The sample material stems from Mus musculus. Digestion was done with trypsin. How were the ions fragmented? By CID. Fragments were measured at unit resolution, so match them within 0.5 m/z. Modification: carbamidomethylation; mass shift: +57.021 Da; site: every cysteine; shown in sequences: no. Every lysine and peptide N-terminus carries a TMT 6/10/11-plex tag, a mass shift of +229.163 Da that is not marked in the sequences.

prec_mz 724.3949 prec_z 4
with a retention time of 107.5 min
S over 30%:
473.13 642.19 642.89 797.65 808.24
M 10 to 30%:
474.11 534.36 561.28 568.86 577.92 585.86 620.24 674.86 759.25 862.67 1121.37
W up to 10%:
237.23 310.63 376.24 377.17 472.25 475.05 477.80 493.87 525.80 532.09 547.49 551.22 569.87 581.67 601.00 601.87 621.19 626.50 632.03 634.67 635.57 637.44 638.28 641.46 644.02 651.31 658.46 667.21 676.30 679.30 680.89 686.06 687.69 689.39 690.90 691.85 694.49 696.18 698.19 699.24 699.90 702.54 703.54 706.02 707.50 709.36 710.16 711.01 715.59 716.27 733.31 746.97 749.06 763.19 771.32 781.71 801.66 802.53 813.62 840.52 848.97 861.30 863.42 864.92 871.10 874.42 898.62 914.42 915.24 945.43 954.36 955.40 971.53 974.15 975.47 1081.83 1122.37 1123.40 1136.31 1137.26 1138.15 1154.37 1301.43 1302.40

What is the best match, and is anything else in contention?
GFSGTFQLSFPYYPSPGVLFPK (high, 99%)

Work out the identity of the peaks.
y1 (376.24), y2 (473.13), y2 iso1 (474.11), b8++ (534.36), b4 or b9++ (577.92), y9++ (585.86), y3 (620.24), y3 iso1 (621.19), b10++ or a5 (651.31), b5 (679.30), y4 (733.31), y12++ (797.65), b6-H2O (808.24), b13++ (862.67), y14++ (914.42), b7 (954.36), b9 (1154.37), b10 (1301.43), b10 iso1 (1302.40)

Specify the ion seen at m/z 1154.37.
The peak at m/z 1154.37 comes from b9, that is, the first 9 residues (GFSGTFQLS), charge 1+.

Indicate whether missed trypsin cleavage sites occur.
There are none.